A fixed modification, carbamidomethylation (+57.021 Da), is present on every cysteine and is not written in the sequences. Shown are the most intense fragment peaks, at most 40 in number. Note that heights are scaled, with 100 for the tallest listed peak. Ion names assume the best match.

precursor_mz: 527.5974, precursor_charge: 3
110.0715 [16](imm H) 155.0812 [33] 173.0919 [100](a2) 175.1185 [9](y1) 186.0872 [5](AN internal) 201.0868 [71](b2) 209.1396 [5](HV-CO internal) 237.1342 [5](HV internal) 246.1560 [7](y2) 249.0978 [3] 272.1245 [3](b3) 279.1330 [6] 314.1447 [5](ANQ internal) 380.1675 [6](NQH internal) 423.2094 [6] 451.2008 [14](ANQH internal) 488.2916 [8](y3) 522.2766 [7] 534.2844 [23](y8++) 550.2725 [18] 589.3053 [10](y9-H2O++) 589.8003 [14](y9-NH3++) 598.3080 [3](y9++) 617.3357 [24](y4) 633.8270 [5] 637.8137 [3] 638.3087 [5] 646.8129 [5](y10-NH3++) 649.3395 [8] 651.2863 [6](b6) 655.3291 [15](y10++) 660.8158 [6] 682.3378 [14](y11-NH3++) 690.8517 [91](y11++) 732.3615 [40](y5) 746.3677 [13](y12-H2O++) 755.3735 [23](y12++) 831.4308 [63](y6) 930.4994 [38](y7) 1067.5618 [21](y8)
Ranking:
1. AEANQHVVDEK(gg)AR (0.99)
Modifications: a diglycine remnant of ubiquitin on K11
Mass error: +0.1 ppm
Protein: Regulator of G-protein signaling 19 (Rgs19, Q9CX84)
Residues: 128-140
Taxon: Mus musculus
Order not shown by the fragments: none

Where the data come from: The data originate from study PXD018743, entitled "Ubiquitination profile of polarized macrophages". The analysed material came from Mus musculus. Experimental condition: material: macrophages; treatment: interleukin-4; extract: K-ε-GG ubiquitin remnant peptide enrichment. The protease here was trypsin. Note that the data were acquired on Q Exactive with HCD fragmentation.